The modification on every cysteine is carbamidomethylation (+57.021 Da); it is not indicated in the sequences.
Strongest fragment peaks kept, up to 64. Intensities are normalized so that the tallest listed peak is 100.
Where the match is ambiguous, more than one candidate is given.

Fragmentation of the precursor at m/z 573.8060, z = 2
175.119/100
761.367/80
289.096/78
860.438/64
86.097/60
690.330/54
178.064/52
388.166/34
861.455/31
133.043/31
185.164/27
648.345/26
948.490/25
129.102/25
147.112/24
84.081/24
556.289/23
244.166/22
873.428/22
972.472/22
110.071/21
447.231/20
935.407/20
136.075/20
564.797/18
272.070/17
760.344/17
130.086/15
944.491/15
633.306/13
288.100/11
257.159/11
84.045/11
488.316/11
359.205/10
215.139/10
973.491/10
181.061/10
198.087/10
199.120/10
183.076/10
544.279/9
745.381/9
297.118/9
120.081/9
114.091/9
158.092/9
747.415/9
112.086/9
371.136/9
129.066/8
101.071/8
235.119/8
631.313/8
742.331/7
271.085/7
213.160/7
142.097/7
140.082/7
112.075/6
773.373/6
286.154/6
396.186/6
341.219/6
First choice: (+42.01)-RSNVCTLVR - 0.85
Modifications: acetylation on the N-terminus; Elemental formula: C46H83N17O15S; Precursor error: -0.1 ppm; Explained intensity: 32%; Neutral mass: 1145.597 Da; Residues the ladder does not order: none
Peak labels:
- 86.097: immonium L/I
- 112.086: immonium R-NH3
- 133.043: immonium C(cam)
- 158.092: y1-NH3
- 175.119: y1
- 199.120: b1
- 257.159: y2-NH3
- 286.154: b2
- 488.316: y4
- 564.797: precursor-H2O²⁺
- 631.313: y5-NH3
- 648.345: y5
- 742.331: b6-H2O
- 747.415: y6
- 760.344: b6
- 861.455: y7
- 873.428: b7
- 948.490: y8

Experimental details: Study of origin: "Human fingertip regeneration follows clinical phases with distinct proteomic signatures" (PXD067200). Sample: Homo sapiens. Sample conditions: material: wound fluid; clinical group: fingertip amputation wound; treatment: silicone finger cap. Proteins were digested with trypsin. What were the spectra measured on? Q Exactive HF.